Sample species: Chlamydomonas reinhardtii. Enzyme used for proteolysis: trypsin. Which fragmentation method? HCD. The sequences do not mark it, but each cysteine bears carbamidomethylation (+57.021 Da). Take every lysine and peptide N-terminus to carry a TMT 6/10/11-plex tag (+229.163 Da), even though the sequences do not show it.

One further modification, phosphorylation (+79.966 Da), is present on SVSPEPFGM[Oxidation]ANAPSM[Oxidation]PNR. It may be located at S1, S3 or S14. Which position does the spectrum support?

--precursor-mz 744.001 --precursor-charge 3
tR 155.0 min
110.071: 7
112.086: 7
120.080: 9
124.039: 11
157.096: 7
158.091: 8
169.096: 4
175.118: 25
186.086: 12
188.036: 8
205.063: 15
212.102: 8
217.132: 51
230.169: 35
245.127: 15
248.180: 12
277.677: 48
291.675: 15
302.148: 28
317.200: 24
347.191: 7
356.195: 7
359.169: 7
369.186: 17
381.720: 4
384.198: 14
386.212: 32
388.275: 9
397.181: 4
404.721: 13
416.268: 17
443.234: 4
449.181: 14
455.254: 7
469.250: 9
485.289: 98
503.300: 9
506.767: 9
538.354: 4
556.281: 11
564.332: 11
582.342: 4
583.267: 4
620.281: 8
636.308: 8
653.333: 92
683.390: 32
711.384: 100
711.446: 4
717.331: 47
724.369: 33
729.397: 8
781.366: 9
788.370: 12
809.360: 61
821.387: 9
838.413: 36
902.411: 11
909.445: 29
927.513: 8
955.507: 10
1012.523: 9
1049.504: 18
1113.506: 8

A fit to b1+ at 317.200 and b2+ at 416.268 is obtained with S3 and not with S1. Ion(s) y6+ at 717.331, y7+ at 788.370 and b5+ at 809.360: match for S3, no match for S14. The site of modification is S3; the peptide is SVS[Phospho]PEPFGM[Oxidation]ANAPSM[Oxidation]PNR.

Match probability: 99%
Assigned peaks:
112.086: imm. R-NH3
120.080: imm. F
158.091: y1-NH3+
169.096: int AP
175.118: y1+
186.086: int AN
205.063: int GM[Oxidation]
212.102: int PN
217.132: int PF-CO
230.169: tag ion
245.127: int PF
302.148: int PFG
317.200: b1+
359.169: y6++
369.186: y3-NH3+
386.212: y3+
388.275: a2+
416.268: b2+
449.181: int PFGM[Oxidation]
469.250: y4-CH4SO+
485.289: b3-H3PO4+
556.281: y5-CH4SO+
582.342: b4-H3PO4+
583.267: b3+
620.281: y5+
653.333: y6-CH4SO+
711.384: b5-H3PO4+
717.331: y6+
724.369: y7-CH4SO+
781.366: a5+
788.370: y7+
809.360: b5+
838.413: y8-CH4SO+
902.411: y8+
909.445: y9-CH4SO+
955.507: b7-H3PO4+
1012.523: b8-H3PO4+
1113.506: y11-CH4SO+